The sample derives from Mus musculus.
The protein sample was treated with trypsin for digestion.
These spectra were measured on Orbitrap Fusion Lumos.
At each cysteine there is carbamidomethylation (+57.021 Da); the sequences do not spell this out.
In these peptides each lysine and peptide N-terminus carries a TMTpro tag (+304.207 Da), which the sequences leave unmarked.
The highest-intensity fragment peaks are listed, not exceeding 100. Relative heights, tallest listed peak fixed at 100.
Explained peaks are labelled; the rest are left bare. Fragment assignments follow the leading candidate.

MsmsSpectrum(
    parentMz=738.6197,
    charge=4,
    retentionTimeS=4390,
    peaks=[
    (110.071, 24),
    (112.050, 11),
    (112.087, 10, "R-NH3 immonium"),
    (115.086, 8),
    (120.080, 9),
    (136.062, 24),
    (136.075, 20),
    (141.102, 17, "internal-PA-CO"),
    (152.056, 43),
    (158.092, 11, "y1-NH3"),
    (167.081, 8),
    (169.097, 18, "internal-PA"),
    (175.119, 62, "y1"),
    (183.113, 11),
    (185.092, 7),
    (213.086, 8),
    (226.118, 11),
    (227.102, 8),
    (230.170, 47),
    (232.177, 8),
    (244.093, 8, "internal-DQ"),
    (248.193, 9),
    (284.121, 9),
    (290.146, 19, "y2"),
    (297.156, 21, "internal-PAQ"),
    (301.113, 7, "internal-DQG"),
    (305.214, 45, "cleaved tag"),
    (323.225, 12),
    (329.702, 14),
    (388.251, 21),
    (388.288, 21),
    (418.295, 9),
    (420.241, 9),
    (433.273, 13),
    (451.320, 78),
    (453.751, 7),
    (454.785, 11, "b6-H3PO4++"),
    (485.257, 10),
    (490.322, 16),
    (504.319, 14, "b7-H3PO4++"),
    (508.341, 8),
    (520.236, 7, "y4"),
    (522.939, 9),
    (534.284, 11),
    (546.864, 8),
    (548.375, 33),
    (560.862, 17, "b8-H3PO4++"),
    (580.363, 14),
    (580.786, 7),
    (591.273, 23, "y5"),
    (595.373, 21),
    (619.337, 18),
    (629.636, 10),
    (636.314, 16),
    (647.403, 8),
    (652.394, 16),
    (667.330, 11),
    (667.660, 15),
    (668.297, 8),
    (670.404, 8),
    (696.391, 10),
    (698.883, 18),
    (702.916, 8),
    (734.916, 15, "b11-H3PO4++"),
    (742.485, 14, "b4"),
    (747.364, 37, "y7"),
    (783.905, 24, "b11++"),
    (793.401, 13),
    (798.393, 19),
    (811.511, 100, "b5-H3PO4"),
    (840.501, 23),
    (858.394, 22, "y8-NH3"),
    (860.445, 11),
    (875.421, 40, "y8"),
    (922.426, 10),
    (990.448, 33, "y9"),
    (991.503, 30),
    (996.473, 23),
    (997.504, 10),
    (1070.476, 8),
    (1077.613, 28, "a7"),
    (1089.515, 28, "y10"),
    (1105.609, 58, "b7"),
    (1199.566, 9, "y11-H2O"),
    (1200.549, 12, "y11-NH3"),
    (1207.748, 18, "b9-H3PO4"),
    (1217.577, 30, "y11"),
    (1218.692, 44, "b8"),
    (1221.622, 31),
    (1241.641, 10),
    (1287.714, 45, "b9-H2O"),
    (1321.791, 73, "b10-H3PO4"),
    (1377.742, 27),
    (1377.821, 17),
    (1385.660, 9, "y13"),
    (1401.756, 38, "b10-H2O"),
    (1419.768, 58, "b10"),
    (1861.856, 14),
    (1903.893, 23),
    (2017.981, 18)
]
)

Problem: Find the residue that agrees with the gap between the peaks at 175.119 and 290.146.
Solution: The distance between the peaks is 115.027, which fits the residue mass of aspartate (D), 115.027.

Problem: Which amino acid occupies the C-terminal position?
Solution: Arginine (R).

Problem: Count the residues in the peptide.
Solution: It contains 24 residues.

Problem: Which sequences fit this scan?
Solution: RLPAS[Phospho]PVISNM[Oxidation]PAQVDQGVATEDR
Match confidence: 99%

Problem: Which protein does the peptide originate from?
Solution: SH3 domain-binding protein 1 (Sh3bp1, P55194), residues 628 to 651.